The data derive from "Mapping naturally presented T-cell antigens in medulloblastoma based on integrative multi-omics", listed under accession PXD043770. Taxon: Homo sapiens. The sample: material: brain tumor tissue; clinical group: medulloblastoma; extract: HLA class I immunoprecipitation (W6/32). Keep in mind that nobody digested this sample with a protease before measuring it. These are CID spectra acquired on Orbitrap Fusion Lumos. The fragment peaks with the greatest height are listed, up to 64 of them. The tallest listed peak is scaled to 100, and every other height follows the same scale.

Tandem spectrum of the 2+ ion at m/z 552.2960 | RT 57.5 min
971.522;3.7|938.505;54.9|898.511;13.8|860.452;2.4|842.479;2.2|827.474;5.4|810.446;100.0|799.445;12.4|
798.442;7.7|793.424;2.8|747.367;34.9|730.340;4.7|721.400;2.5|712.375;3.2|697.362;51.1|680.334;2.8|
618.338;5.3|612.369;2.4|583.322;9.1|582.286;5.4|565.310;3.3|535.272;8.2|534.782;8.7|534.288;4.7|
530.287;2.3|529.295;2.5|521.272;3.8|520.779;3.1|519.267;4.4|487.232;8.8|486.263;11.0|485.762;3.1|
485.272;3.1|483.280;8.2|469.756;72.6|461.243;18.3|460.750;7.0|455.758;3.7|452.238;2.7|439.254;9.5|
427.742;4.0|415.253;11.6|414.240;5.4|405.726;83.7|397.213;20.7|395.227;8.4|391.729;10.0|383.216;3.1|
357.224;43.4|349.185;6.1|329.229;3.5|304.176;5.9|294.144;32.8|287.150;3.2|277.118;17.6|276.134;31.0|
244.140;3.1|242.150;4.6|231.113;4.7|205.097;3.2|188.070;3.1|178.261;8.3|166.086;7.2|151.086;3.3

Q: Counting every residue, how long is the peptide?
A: Number of residues: 9.

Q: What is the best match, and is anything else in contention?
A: RSLPENIQF
P(correct): 0.99
Alternative assignments: n/a

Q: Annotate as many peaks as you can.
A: y1 166.086; internal IQ 242.150; b2 244.140; y2-H2O 276.134; y2-NH3 277.118; y2 294.144; a3 329.229; b6²⁺ 349.185; b3 357.224; b7-NH3²⁺ 397.213; b7²⁺ 405.726; b8-H2O²⁺ 460.750; b8-NH3²⁺ 461.243; b8²⁺ 469.756; y4 521.272; b5-H2O 565.310; internal PENIQ 582.286; b5 583.322; b6-NH3 680.334; b6 697.362; y6-NH3 730.340; y6 747.367; b7-NH3 793.424; b7 810.446; y7 860.452; b8 938.505

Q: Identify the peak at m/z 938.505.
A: The ion b8 accounts for m/z 938.505: the first 8 residues (RSLPENIQ), charge 1+.

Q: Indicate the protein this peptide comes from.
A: Amyloid protein-binding protein 2 (APPBP2, Q92624), residues 33 to 41.